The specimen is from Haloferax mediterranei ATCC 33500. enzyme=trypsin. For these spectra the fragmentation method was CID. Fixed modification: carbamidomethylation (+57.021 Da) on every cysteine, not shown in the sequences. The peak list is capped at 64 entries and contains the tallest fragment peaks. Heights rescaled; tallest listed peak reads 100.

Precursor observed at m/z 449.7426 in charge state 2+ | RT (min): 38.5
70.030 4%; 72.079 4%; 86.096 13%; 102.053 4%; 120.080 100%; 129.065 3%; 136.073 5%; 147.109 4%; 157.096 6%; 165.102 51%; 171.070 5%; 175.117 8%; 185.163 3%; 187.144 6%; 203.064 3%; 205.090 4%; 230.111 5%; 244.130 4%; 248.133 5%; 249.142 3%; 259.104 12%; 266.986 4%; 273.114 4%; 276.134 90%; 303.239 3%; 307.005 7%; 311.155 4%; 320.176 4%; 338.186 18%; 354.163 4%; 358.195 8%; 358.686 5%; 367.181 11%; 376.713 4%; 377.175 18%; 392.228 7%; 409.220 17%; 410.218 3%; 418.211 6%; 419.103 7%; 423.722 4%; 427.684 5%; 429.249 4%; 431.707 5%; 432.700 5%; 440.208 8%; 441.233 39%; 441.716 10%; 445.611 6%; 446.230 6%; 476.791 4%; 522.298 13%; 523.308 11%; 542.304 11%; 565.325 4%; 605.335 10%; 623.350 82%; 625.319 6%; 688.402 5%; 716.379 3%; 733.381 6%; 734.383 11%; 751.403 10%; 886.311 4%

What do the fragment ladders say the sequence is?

The precursor's neutral mass is 897.471 Da, given m/z 449.7426 and charge 2+.

With water plus a proton (19.018) as the starting point, the y ladder from the C-terminus reads:
y1 175.117: +156.099 = R
y2 338.186: +163.069 = Y
y3 409.220: +71.034 = A
y4 522.298: +113.078 = L/I
y5 623.350: +101.052 = T
y6 751.403: +128.053 = Q
What remains between the final y ion and the whole peptide (MH+)? 147.07 = F

b series from the N-terminal end, starting value H+ (1.007):
b2 276.134: +275.127 = a mass that would fit F + Q, or K + M(+15.99)
b3 377.175: +101.041 = T

FQTIAYR matches; calculated mass 897.471 Da. The masses do not tell L from I, so that choice is not read from the ladders.

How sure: 0.99
Interpreted peaks:
86.096 immonium L/I
120.080 immonium F
136.073 immonium Y
175.117 y1
230.111 internal QT
248.133 a2
259.104 b2-NH3
276.134 b2
338.186 y2
377.175 b3
409.220 y3
441.233 precursor-NH3²⁺
522.298 y4
605.335 y5-H2O
623.350 y5
733.381 y6-H2O
734.383 y6-NH3
751.403 y6